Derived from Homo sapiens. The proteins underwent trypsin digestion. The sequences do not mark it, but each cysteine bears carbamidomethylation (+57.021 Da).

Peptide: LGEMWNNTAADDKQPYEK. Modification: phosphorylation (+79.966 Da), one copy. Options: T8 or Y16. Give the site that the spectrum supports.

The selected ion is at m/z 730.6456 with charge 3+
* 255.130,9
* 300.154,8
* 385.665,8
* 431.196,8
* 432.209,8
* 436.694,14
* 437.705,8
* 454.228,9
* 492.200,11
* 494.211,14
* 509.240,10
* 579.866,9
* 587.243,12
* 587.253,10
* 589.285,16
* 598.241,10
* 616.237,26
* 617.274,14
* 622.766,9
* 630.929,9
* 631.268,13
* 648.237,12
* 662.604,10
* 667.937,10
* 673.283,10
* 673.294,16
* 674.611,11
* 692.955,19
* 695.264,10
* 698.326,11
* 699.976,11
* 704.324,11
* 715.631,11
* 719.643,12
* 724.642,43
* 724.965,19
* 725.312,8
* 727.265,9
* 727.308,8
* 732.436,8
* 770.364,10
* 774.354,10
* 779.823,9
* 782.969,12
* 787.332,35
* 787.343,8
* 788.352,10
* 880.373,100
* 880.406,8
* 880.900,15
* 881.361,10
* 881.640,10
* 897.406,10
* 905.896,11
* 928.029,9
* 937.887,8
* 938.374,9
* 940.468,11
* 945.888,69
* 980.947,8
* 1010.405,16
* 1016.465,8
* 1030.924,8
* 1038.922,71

The signal assigned to y6^2 at 436.694, y7^2 at 494.211 and y4 at 616.237 is compatible with Y16 and not with T8. LGEMWNNTAADDKQPY[+79.9663]EK, modified at Y16.

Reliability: secure, 99%
Peak assignments:
616.237 y4
436.694 y6^2
494.211 y7^2
587.243 y9^2
622.766 y10^2
673.283 y11^2
787.332 y13^2
880.373 y14^2
945.888 y15^2
630.929 y15^3
1010.405 y16^2
1038.922 y17^2
300.154 b3
431.196 b4
617.274 b5
727.265 y5-NH3
724.642 parent-H2O^3
724.965 parent-NH3^3
631.268 y15^3 M+1